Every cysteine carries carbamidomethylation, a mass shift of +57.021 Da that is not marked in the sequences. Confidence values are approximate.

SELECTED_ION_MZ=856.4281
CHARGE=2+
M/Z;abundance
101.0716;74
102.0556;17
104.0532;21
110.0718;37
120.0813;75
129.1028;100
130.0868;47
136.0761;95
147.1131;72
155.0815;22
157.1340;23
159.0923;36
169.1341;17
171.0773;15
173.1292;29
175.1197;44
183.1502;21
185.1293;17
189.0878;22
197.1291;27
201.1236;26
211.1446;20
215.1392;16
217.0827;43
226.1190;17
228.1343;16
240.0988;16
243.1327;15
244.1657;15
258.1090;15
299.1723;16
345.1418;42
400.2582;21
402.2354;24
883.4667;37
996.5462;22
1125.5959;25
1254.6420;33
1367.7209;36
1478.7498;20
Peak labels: no assignments
Best hit: no peptide assigned

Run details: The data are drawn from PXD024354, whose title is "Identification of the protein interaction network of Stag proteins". Organism: Homo sapiens. Enzyme: trypsin. Recorded on Q Exactive. Processing: isotope clusters collapsed and converted to charge 1; other peaks left as measured.